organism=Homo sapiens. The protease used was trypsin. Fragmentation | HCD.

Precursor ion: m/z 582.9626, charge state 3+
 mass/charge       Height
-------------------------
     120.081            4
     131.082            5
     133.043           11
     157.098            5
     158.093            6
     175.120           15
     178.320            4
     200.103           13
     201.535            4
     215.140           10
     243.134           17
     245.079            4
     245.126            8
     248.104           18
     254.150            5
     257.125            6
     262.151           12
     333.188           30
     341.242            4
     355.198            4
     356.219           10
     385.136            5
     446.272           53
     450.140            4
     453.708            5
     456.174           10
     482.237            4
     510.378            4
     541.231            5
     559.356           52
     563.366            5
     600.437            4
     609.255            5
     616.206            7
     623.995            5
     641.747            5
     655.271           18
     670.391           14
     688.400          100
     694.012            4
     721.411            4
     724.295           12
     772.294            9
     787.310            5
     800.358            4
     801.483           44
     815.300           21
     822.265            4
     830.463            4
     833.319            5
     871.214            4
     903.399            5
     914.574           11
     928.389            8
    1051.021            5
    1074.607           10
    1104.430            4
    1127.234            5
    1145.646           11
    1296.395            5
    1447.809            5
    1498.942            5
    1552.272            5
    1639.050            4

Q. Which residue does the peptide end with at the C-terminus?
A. Arginine [R].

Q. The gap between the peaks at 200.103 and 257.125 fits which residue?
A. The gap is 57.022, which matches glycine (G), residue mass 57.021.

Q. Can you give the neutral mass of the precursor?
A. 1745.866 Da; that is (m/z − 1.00728) times 3.

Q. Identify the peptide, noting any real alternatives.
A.
1. (carb)-GVGTDEAC(cam)LIEILASR, probability 0.95

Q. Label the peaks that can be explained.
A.
imm. C(cam) 133.043
VG internal 157.098
y1-NH3 158.093
y1 175.120
b2 200.103
IE-CO internal 215.140
IE internal 243.134
DE internal 245.079
y2-NH3 245.126
b3 257.125
y2 262.151
y3 333.188
LIE internal 356.219
y4 446.272
y5 559.356
b7-H2O 655.271
y6-H2O 670.391
y6 688.400
y7 801.483
b8-H2O 815.300
b8 833.319
y8 914.574
b9-H2O 928.389
y9 1074.607
y10 1145.646